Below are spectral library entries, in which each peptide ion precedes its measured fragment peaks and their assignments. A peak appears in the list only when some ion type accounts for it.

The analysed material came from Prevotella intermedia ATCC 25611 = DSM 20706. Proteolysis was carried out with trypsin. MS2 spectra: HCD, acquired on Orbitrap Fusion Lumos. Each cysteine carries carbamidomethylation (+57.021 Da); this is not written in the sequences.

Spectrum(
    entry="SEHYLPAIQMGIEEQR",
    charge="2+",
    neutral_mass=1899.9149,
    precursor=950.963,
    peaks={110.071: (12, "imm(H)"), 175.119: (5, "y1"), 301.129: (7, "internal HY"), 303.177: (4, "y2"), 336.131: (10, "b3-18"), 354.140: (41, "b3"), 489.208: (11, "a4"), 517.203: (30, "b4"), 602.294: (8, "a5"), 630.287: (18, "b5"), 842.929: (4, "y14^2+"), 862.406: (5, "y7"), 990.470: (7, "y8"), 1271.638: (100, "y11"), 1384.722: (22, "y12"), 1547.785: (14, "y13")}
)
Confidence: near certain

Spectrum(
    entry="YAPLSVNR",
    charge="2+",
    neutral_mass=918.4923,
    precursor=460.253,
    peaks={86.096: (8, "imm(L/I)"), 136.075: (69, "imm(Y)"), 175.119: (15, "y1"), 183.149: (50, "internal PL-28"), 207.113: (50, "a2"), 211.144: (19, "internal PL"), 235.107: (15, "b2"), 272.136: (5, "y2-17"), 289.161: (4, "y2"), 334.198: (11, "y6-18^2+"), 343.203: (67, "y6^2+"), 388.230: (8, "y3"), 475.262: (100, "y4"), 588.346: (55, "y5"), 668.377: (4, "y6-17"), 685.398: (80, "y6"), 756.435: (4, "y7")}
)
Confidence: near certain

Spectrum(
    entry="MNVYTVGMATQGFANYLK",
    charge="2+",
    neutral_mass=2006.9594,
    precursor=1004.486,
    peaks={136.075: (11, "imm(Y)"), 147.112: (8, "y1"), 186.123: (6, "internal NV-28"), 214.118: (12, "internal NV"), 229.063: (6, "b2-17"), 246.090: (100, "b2"), 260.196: (11, "y2"), 265.117: (7, "internal YT"), 345.159: (59, "b3"), 346.177: (8, "internal VYT-18"), 364.186: (7, "internal VYT"), 423.259: (9, "y3"), 537.302: (17, "y4"), 591.258: (8, "b5-18"), 608.339: (15, "y5"), 690.326: (6, "b6-18"), 755.409: (7, "y6"), 812.428: (24, "y7"), 923.462: (6, "y8-17"), 1041.534: (18, "y9"), 1042.537: (20, "y9 iso1"), 1112.570: (20, "y10"), 1113.573: (28, "y10 iso1"), 1243.607: (6, "y11"), 1300.631: (32, "y12"), 1399.701: (11, "y13"), 1500.748: (8, "y14")}
)
Confidence: near certain